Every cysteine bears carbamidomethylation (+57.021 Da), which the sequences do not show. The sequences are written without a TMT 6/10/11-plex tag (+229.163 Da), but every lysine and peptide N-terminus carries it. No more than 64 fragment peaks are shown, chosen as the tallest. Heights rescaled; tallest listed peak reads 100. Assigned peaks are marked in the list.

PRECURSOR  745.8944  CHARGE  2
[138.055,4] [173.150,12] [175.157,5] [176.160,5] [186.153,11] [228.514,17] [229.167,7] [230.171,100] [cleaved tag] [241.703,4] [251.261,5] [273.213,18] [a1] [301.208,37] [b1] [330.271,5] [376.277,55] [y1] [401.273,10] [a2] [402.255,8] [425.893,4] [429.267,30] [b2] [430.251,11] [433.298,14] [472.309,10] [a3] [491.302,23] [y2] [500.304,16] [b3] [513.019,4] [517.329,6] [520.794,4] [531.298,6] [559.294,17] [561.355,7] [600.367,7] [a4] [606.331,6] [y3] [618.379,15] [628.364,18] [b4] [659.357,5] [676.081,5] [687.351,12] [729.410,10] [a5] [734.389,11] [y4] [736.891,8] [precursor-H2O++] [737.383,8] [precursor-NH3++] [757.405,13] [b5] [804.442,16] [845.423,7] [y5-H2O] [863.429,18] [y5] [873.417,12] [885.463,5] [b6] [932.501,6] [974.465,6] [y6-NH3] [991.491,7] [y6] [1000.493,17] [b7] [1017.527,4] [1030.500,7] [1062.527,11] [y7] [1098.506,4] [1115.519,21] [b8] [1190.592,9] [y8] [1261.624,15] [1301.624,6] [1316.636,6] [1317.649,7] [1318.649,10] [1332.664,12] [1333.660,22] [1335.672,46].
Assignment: AQAQEQDDK
ID confidence: 99%
PTMs: only the fixed ones | Intensity explained: 57% | Bonds covered: 8 of 8 | Neutral mass: 1489.774 Da

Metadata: This one is from Saccharomyces cerevisiae. Nuclei isolated with a kit, bead-beaten in urea buffer, reduced, alkylated, methanol/chloroform precipitated, trypsin digested, C18 desalted, TMT labelled and pooled; nano C18 LC, 2 h gradient, Q Exactive HF-X, HCD MS2. Experimental condition: strain: BY4743 (diploid); material: isolated nuclei. The proteins were cleaved with trypsin.